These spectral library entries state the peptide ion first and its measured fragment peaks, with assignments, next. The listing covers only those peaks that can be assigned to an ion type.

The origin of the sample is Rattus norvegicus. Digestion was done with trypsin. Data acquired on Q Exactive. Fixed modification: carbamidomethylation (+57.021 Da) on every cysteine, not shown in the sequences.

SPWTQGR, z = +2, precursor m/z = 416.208
{157.098, 53} <a2>
{158.092, 14} <y1-17>
{159.091, 37} <Imm-W>
{175.119, 41} <y1>
{185.091, 24} <b2>
{232.140, 14} <y2>
{343.172, 11} <a3>
{360.198, 20} <y3>
{372.693, 9} <y6(2+)>
{461.249, 92} <y4>
{630.299, 7} <y5-17>
{647.329, 100} <y5>
Chance of being right: 99%

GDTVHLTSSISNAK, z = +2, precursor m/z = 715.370
{129.102, 97} <y1-18>
{130.086, 37} <y1-17>
{147.113, 73} <y1>
{218.150, 28} <y2>
{223.155, 28} <internal-HL-28>
{251.151, 39} <internal-HL>
{256.094, 29} <b3-18>
{274.103, 56} <b3>
{315.168, 17} <y3-17>
{332.193, 22} <y3>
{355.157, 26} <b4-18>
{419.228, 47} <y4>
{482.240, 43} <a5>
{510.235, 64} <b5>
{529.288, 41} <y10(2+)>
{623.313, 46} <b6>
{706.370, 41} <y7>
{793.394, 26} <b8-18>
{807.422, 100} <y8>
{920.496, 72} <y9>
{1057.565, 47} <y10>
Chance of being right: 90%